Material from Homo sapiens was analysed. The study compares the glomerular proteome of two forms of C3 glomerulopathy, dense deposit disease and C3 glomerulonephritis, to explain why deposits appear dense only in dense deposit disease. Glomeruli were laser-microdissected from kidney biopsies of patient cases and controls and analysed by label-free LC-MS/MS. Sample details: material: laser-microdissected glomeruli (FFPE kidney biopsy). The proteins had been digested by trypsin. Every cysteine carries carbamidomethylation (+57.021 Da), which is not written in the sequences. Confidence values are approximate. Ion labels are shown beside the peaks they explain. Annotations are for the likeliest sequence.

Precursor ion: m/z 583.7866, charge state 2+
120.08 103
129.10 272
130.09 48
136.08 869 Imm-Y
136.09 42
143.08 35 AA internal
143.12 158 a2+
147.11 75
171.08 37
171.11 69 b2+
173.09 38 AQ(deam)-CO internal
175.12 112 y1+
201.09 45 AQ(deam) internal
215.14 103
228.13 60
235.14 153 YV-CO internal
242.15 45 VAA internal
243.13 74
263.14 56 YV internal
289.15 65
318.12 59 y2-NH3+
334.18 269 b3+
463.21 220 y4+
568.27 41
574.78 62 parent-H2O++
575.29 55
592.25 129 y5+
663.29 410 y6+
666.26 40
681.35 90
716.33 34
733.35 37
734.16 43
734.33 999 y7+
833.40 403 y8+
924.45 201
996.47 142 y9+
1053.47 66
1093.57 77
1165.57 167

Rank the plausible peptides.
GLYVAAQ(deam)GACR - 99%

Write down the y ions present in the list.
y1, y4, y5, y6, y7, y8 and y9.

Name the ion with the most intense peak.
What appears at m/z 734.33 is y7+, namely the last 7 residues (AAQGACR), charge 1+.